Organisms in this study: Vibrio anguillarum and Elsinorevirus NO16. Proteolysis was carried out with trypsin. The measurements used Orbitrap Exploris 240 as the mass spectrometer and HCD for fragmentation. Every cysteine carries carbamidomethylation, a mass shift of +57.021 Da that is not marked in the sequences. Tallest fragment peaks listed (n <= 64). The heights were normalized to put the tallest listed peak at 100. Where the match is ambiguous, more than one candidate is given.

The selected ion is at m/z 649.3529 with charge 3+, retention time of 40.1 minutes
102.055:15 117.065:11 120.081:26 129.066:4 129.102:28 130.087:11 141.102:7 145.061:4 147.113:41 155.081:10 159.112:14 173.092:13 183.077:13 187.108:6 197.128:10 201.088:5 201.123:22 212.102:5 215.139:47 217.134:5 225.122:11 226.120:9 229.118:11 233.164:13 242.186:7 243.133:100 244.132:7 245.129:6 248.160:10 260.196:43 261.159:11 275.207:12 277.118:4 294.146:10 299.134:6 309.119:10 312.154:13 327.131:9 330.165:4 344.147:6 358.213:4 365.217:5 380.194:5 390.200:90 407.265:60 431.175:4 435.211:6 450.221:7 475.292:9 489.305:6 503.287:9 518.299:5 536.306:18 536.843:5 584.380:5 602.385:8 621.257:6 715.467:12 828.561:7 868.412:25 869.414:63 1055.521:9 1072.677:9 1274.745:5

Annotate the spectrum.
102.055 (a1); 120.081 (immonium F); 129.102 (y1-18); 130.087 (y1-17); 147.113 (y1); 173.092 (a2); 183.077 (b2-18); 187.108 (y3-17(2+)); 201.088 (b2); 226.120 (internal GSV-18); 244.132 (internal GSV); 275.207 (y2); 327.131 (b4-18); 344.147 (internal DLD); 358.213 (internal PFI); 431.175 (internal DLDS); 489.305 (y4); 536.843 (y9(2+)); 584.380 (y5-18); 602.385 (y5); 715.467 (y6); 828.561 (y7); 1072.677 (y9); 1274.745 (y11)

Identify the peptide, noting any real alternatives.
EAGSVDLDSPFILLVDKK - 99%